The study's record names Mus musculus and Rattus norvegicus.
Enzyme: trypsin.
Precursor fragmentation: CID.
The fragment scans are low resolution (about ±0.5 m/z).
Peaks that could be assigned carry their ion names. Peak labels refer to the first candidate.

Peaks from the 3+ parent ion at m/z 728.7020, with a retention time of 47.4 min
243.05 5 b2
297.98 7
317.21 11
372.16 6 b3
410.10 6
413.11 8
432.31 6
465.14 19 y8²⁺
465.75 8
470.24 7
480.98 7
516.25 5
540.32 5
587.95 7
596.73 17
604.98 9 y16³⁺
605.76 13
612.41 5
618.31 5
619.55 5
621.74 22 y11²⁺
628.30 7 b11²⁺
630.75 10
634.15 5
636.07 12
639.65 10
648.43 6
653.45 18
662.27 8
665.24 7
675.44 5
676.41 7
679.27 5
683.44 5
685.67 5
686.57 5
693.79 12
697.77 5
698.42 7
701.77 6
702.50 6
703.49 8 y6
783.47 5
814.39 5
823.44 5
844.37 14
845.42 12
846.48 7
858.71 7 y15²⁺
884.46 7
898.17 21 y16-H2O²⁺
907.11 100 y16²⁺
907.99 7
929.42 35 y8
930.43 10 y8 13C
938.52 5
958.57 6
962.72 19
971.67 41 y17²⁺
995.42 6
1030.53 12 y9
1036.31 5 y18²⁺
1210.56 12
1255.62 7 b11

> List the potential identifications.
LEEPEESKVLTPEEQLADK 0.99

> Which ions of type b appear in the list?
b2, b3 and b11.

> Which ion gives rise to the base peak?
The annotation at m/z 907.11 is y16²⁺, which stands for the last 16 residues (PEESKVLTPEEQLADK), charge 2+.

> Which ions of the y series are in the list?
y6, y8, y9, y11, y15, y16, y17 and y18.

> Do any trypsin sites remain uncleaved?
1, located after K8.